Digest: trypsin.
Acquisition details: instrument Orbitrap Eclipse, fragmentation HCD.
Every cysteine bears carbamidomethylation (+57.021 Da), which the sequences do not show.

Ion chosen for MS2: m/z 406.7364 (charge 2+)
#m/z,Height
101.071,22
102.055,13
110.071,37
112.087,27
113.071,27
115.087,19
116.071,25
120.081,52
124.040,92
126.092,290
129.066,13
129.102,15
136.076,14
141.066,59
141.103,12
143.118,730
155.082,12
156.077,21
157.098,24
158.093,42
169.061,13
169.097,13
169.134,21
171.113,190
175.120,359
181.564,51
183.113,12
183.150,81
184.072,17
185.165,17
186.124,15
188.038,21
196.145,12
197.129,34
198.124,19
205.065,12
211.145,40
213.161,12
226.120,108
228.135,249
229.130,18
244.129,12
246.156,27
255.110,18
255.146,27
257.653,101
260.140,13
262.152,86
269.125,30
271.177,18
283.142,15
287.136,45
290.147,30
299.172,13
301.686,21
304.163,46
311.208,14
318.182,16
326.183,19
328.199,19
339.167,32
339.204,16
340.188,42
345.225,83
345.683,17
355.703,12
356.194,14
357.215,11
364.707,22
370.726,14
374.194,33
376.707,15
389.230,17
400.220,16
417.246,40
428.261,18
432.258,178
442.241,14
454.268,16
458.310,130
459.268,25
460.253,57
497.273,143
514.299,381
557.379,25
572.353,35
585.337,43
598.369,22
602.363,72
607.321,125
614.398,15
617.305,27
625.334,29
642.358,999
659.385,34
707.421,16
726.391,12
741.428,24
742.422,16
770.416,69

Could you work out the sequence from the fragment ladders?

For the precursor at m/z 406.7364 in charge state 2+, the neutral mass is 811.458 Da.

The y ions, taken from the C-terminus, build up from water plus a proton (19.018):
y1 175.120: +156.102 = R
y2 304.163: +129.043 = E
y3 417.246: +113.083 = L/I
y4 514.299: +97.053 = P
y5 585.337: +71.038 = A
y6 642.358: +57.021 = G
y7 741.428: +99.070 = V
From the last y ion to the whole peptide (MH+): 71.04 = A

b series | from N-terminus | start H+ (1.007):
b2 171.113: +170.106 = a gap that could be A + V, or G + L/I
b3 228.135: +57.022 = G
b4 299.172: +71.037 = A

The matched peptide is AVGAPIER, calculated mass 811.455 Da. Telling L from I takes more than these masses.

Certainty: firm
Ion assignments: 175.120 y_1 | 304.163 y_2 | 417.246 y_3 | 514.299 y_4 | 257.653 y_4²⁺ | 585.337 y_5 | 642.358 y_6 | 741.428 y_7 | 171.113 b_2 | 228.135 b_3 | 299.172 b_4 | 158.093 y_1-NH3 | 287.136 y_2-NH3 | 400.220 y_3-NH3 | 497.273 y_4-NH3 | 625.334 y_6-NH3 | 143.118 a_2 | 271.177 a_4 | 101.071 GA-CO internal | 129.066 GA internal | 129.102 VG-CO internal | 141.103 AP-CO internal | 157.098 VG internal | 169.097 AP internal | 183.150 PI-CO internal | 211.145 PI internal | 226.120 GAP internal | 339.204 GAPI internal | 340.188 PIE internal | 102.055 Imm-E | 112.087 Imm-R-NH3